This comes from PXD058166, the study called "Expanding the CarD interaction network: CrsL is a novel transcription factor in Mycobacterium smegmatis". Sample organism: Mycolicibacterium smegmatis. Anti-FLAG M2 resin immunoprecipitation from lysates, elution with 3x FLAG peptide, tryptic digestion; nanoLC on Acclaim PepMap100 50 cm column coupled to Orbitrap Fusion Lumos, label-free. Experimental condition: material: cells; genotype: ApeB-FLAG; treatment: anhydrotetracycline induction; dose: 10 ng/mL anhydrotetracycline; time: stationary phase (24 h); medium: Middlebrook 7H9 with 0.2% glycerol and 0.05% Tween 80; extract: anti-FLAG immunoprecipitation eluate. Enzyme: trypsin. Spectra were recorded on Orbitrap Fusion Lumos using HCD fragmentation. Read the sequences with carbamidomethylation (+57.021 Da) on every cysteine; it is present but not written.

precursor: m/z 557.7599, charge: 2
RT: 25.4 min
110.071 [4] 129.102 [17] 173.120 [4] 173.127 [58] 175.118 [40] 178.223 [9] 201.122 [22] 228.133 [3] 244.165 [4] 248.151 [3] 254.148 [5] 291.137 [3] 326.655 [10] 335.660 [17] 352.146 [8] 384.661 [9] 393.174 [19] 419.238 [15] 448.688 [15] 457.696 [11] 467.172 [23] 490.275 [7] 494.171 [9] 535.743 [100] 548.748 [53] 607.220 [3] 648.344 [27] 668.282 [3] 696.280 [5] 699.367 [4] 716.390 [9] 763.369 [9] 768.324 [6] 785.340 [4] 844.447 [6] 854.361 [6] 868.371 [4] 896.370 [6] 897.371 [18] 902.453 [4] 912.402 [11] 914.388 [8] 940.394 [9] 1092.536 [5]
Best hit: TVEDASAPFR with a sodium ion in place of a proton (+21.982 Da) (unlocalised) [good]
Labelled peaks: 173.127 is a2, 548.748 is precursor-H2O++, 175.118 is y1, 648.344 is y6, 467.172 is b4, 201.122 is b2, 897.371 is y8-NH3, 419.238 is y3, 457.696 is y8++, 912.402 is a9, 940.394 is b9, 763.369 is y7, 352.146 is b3, 914.388 is y8, 490.275 is y4, 696.280 is b7, 668.282 is a7